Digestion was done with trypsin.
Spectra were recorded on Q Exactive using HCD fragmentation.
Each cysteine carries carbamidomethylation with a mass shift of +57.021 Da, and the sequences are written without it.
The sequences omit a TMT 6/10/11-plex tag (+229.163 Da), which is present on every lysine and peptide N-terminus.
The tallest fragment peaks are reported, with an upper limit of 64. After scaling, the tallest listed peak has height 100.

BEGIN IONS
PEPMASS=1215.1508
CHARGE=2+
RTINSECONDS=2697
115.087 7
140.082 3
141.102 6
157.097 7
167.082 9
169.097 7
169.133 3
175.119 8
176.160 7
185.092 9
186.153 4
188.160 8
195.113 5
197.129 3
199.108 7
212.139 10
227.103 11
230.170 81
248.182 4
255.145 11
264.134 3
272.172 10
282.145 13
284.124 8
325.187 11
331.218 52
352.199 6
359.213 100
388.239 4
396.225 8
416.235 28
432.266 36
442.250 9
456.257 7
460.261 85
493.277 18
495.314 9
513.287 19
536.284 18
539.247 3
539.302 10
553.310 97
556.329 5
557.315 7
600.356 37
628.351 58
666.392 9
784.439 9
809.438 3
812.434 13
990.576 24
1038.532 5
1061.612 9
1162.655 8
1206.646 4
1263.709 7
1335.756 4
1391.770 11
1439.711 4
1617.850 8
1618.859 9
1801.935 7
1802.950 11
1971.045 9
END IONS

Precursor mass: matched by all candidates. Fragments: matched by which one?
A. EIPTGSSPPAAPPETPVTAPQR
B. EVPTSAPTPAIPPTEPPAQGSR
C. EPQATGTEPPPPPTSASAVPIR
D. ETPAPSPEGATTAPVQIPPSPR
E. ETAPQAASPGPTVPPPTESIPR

ETPAPSPEGATTAPVQIPPSPR, listed as D. Matched b and y ions per candidate: 2 for A, 2 for B, 3 for C, 20 for D and 6 for E.

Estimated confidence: 99%
Assigned peaks:
141.102: int. PA-28
157.097: int. PS-28
167.082: int. PS-18
169.097: int. PA
169.133: int. PV-28
175.119: y1
185.092: int. PS
195.113: int. PP
197.129: int. PV
199.108: int. TP
227.103: int. PE
230.170: whole tag
255.145: y2-17
264.134: int. PSP-18
272.172: y2
282.145: int. PSP
284.124: int. PEG
325.187: int. PVQ
331.218: a1
359.213: b1
396.225: int. APVQ
432.266: a2
442.250: b2-18
456.257: y4
460.261: b2
536.284: y5-17
539.247: int. PSPEGA
539.302: b3-18
553.310: y5
557.315: b3
600.356: a4
628.351: b4
666.392: y6
784.439: a6
809.438: y16(2+)
812.434: b6
990.576: y9
1038.532: b8
1061.612: y10
1162.655: y11
1206.646: precursor-17(2+)
1263.709: y12
1391.770: y14
1439.711: b13
1617.850: y16
1618.859: y16 isotope
1801.935: y18
1802.950: y18 isotope